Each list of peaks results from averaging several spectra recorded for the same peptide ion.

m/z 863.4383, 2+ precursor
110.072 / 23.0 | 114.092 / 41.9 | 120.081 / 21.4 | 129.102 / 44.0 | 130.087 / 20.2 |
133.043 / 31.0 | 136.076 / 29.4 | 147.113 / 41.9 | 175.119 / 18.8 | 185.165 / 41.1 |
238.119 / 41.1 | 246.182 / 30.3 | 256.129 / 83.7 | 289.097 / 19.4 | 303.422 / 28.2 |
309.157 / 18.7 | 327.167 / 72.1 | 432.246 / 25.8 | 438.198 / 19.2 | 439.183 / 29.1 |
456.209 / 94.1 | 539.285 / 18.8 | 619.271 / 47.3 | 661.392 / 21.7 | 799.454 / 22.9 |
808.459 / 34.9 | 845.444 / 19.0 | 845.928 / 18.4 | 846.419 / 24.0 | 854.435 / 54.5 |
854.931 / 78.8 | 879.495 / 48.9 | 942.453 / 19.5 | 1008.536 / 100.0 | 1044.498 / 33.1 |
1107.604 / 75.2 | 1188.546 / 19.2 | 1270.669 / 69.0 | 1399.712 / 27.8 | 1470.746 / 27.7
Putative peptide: (ac)-VNAEYVEAFTKGEVK
Confidence in the match: 99%
Other contenders: -
Monoisotopic mass: 1724.8621 Da
Share of listed intensity explained: 78%
Cleavages seen: 11 of 14
Protein: ATP synthase subunit alpha (atpA, P0ABB0)
Protein positions: 304-318
Species: Escherichia coli
Assigned peaks:
a1	114.092
immonium F	120.081
y1-18	129.102
y1-17	130.087
immonium Y	136.076
y1	147.113
b2-18	238.119
y2	246.182
b2	256.129
b3-18	309.157
b3	327.167
y4	432.246
b4-18	438.198
b4-17	439.183
b4	456.209
b5	619.271
y6	661.392
y7	808.459
precursor-18^2	854.435
precursor-17^2	854.931
y8	879.495
y9	1008.536
y10	1107.604
y11	1270.669
y12	1399.712
y13	1470.746

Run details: This one is from Escherichia coli. Fragmentation was carried out by HCD.